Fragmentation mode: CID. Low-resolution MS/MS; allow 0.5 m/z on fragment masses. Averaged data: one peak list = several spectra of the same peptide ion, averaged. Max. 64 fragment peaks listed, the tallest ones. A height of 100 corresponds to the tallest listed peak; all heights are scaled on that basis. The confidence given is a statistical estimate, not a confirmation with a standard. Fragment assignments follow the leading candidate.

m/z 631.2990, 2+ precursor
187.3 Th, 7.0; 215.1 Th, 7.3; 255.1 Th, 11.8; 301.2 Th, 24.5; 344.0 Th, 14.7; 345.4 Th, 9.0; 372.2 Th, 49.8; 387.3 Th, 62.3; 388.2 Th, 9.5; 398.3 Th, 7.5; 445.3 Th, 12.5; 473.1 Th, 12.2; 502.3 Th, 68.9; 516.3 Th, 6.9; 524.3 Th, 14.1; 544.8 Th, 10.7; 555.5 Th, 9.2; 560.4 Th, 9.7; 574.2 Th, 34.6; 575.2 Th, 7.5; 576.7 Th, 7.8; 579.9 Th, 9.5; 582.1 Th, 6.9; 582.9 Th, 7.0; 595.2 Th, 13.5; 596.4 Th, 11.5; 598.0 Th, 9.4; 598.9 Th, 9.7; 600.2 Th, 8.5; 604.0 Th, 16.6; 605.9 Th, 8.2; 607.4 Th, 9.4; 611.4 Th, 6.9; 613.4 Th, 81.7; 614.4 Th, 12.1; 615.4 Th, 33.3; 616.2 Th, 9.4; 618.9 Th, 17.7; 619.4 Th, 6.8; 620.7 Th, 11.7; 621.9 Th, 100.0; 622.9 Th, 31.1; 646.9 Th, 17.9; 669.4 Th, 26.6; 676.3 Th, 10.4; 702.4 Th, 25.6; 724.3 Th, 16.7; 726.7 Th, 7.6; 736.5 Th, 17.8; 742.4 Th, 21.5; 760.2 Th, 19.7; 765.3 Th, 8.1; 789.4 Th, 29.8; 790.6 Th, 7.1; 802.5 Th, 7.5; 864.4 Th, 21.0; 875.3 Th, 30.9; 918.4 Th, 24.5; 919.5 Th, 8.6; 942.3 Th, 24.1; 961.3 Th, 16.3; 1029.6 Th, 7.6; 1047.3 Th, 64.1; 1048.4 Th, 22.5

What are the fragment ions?
387.3 -> y3+ +PDR, 502.3 -> y4+ +D, 615.4 -> y5+ +L, 702.4 -> y6+ +S, 789.4 -> y7+ +S, 918.4 -> y8+ +E, 1047.3 -> y9+ +E, 524.3 -> y9++, 215.1 -> b2+ +TI, 344.0 -> b3+ +E, 473.1 -> b4+ +E, 560.4 -> b5+ +S, 760.2 -> b7+ +SL, 875.3 -> b8+ +D, 1029.6 -> y9-H2O+, 742.4 -> b7-H2O+, 187.3 -> a2+, 445.3 -> a4+, 619.4 -> a6+, 621.9 -> precursor-H2O++, 388.2 -> y3+ isotope, 790.6 -> y7+ isotope, 919.5 -> y8+ isotope, 1048.4 -> y9+ isotope

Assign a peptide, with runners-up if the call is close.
{"TIEESSLDPDR": "99%"}

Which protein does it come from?
Uncharacterized protein C8E11.05c (SPAC8E11.05c, O42882), residues 165 to 175.

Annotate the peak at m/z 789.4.
m/z 789.4 is identified as y7+, representing the last 7 residues (SSLDPDR), charge 1+.

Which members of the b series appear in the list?
b2, b3, b4, b5, b7 and b8.